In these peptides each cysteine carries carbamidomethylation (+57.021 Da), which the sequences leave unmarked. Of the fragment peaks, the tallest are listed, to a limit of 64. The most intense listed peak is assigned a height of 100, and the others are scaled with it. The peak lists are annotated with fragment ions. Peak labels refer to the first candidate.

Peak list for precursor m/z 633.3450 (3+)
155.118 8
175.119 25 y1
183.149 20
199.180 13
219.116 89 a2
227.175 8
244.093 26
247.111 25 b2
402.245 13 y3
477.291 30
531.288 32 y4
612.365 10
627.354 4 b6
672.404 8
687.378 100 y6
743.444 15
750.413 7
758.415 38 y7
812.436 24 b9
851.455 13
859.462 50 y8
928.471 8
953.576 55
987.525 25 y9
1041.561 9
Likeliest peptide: M(ox)VPIGLGAGVQTAGVEINR - secure, 99%
Modified residues: oxidation on M1; Precursor error: +2.1 ppm; Matched intensity: 65%; Backbone bonds with an ion: 10 of 18; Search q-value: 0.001; Observed mass: 1897.013 Da; Residues the ladder does not order: M1-V2, P3-L6, G7-G9, G14-V15, I17-N18

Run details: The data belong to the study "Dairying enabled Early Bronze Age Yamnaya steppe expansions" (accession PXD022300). Recorded for this sample: organism: Homo sapiens; material: dental calculus (ancient). Digestion was done with trypsin. Instrument used: Q Exactive HF.